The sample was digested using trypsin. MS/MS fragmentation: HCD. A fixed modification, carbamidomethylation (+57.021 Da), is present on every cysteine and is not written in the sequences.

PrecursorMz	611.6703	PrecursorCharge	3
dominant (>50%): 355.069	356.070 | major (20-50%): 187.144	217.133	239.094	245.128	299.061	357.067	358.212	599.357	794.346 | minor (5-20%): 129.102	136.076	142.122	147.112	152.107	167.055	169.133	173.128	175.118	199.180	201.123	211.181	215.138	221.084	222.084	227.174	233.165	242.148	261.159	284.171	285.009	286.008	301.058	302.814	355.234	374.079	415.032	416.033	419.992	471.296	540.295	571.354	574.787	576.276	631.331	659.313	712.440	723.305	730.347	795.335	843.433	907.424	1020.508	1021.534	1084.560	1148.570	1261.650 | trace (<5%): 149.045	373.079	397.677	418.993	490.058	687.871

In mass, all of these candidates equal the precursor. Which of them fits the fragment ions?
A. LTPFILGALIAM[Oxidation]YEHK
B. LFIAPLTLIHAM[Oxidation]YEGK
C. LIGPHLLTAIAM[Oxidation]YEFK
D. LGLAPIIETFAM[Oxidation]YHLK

A fits best. The number of matched b and y ions is 14 for A, 2 for B, 2 for C and 2 for D.

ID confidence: 99%
Identified fragments:
129.102,y(1)-18
136.076,immonium Y
147.112,y(1)
187.144,a(2)
215.138,b(2)
242.148,LGA internal
284.171,y(2)
355.234,ILGA internal
358.212,PFI internal
397.677,y(6)^2+
471.296,PFIL internal
574.787,y(10)^2+
576.276,y(4)
631.331,y(11)^2+
659.313,y(5)-64
687.871,y(12)^2+
723.305,y(5)
730.347,y(6)-64
794.346,y(6)
843.433,y(7)-64
907.424,y(7)
1020.508,y(8)
1148.570,y(10)
1261.650,y(11)